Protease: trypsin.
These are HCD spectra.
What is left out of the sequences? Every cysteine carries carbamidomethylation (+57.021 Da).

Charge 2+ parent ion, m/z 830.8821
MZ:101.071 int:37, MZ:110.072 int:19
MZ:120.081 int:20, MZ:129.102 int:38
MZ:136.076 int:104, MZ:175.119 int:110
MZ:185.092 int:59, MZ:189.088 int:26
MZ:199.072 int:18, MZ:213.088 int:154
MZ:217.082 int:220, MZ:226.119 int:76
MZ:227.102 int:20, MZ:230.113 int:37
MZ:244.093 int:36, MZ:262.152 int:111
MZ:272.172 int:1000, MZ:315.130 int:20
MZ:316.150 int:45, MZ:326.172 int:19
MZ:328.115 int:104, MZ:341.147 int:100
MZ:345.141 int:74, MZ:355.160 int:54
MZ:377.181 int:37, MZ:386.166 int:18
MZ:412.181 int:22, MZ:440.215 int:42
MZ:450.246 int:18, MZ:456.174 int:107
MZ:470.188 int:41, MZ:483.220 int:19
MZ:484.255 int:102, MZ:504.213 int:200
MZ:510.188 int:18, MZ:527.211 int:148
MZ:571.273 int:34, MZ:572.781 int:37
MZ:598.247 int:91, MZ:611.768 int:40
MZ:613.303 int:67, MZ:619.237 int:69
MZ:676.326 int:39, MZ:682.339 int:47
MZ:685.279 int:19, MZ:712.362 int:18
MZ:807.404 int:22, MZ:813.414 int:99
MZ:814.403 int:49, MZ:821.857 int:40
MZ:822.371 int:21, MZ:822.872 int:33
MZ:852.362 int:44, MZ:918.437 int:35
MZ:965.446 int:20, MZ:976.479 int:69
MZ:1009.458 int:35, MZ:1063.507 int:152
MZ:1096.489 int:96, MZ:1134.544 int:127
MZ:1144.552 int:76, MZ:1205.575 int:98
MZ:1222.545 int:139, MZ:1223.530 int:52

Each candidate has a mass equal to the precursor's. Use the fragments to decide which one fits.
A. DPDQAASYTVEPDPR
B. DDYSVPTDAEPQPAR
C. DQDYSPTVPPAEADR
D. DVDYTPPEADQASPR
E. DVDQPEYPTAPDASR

A; DPDQAASYTVEPDPR.

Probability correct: 99%
Peaks accounted for: immonium Q = 101.071, immonium Y = 136.076, y1 = 175.119, a2 = 185.092, b2 = 213.088, internal EP = 227.102, internal AAS = 230.113, internal DQ = 244.093, y2 = 272.172, internal DQA = 315.130, internal VEP = 326.172, b3 = 328.115, internal PDQ = 341.147, internal DQAA = 386.166, internal PDQA = 412.181, b4 = 456.174, internal PDQAA = 483.220, y4 = 484.255, b5-NH3 = 510.188, b5 = 527.211, b6 = 598.247, b7 = 685.279, y6 = 712.362, y7 = 813.414, precursor-NH3++ = 822.371, precursor-NH3++ isotope = 822.872, y8 = 976.479, y9 = 1063.507, y10 = 1134.544, y11 = 1205.575